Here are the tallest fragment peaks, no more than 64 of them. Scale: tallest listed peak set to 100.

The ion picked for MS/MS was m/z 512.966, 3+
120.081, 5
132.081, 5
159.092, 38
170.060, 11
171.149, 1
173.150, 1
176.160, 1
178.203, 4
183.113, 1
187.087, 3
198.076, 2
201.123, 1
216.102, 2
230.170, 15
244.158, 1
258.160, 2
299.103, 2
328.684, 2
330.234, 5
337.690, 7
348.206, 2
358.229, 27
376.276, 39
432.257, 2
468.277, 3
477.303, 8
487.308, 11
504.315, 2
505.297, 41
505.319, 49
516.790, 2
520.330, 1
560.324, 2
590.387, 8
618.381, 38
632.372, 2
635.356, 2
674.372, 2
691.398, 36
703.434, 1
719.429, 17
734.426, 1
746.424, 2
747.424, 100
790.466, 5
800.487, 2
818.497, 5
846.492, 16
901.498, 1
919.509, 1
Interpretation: [+229.1629]-QFLEVWEK[+229.1629]
Estimated confidence: confident
Theoretical neutral mass: 1535.8754 Da; Organism: Mus musculus
What each peak is: y1 376.276, y2 505.319, y3 691.398, y4 790.466, y5 919.509, b1 358.229, b2 505.297, b3 618.381, b4 747.424, b5 846.492, y2-H2O 487.308, y2-H2O²⁺ 244.158, y3-NH3 674.372, y3-NH3²⁺ 337.690, y5-H2O 901.498, a1 330.234, a2 477.303, a3 590.387, a4 719.429, a5 818.497, imm(F) 120.081, imm(W) 159.092, intact tag 230.170

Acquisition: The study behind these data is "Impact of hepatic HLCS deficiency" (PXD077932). Source species: Mus musculus. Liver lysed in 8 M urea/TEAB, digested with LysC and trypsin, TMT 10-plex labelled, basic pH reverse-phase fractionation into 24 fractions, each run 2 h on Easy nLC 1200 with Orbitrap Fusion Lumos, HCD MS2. Conditions of this sample: run type: fraction series; material: liver; genotype: Hlcs floxed; time: 24 h fasted; tmt mix: eGFP-injected control and iCre-injected Hlcs liver knockout; fraction: 10. Protease for the digest: trypsin. How were the spectra acquired? On Orbitrap Fusion Lumos, using HCD.